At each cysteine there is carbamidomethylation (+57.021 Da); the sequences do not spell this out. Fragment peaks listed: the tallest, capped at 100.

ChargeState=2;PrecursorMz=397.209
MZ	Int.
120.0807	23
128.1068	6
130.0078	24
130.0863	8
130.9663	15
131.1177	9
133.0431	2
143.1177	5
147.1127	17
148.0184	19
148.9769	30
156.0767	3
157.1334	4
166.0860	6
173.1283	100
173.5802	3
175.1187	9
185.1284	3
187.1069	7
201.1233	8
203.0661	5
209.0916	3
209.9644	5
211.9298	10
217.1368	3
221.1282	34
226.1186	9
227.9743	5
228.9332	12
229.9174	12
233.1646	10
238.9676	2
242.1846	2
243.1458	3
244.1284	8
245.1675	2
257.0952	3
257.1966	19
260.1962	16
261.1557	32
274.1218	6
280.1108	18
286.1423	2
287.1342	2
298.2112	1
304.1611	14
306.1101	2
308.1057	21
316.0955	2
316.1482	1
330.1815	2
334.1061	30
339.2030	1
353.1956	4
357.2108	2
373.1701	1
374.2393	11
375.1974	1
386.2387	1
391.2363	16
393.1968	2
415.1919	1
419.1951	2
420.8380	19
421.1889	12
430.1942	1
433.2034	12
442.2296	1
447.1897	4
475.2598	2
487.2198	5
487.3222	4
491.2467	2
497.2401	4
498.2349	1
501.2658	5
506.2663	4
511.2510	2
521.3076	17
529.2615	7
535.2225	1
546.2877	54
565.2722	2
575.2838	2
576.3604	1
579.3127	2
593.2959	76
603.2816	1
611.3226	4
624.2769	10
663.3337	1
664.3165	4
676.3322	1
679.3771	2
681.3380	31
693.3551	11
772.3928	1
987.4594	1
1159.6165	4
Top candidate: SISDMLK (secure)
Modified residues: none; Molecular formula: C33H60N8O12S; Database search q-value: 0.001; Source protein: DNA-directed RNA polymerase subunit beta' (rpoC, A0A0V8RY84); Protein positions: 401-407
Fragment annotation:
| m/z | ion |
|---|---|
| 130.09 | y1-NH3 |
| 147.11 | y1 |
| 173.13 | a2 |
| 201.12 | b2 |
| 242.18 | y2-H2O |
| 260.20 | y2 |
| 316.10 | SDM-H2O internal |
| 316.15 | ISD internal |
| 334.11 | SDM internal |
| 391.24 | y3 |
| 447.19 | ISDM internal |
| 506.27 | y4 |
| 575.28 | y5-H2O |
| 593.30 | y5 |

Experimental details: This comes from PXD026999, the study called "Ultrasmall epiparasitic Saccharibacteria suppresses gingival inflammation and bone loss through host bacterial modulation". Sample species: Schaalia odontolytica. Cells grown 24 h in BHI; SDS boiling, freeze-thaw and washes to purify cell walls; mutanolysin release of cell wall proteins; FASP trypsin digestion; C18 cleanup; nanoLC-MS/MS on Orbitrap Fusion. The sample: material: cell wall; medium: brain heart infusion (BHI) broth; time: 24 h growth; extract: mutanolysin-released cell wall proteins. Enzymatic digestion was performed using trypsin. Acquisition instrument: Orbitrap Fusion.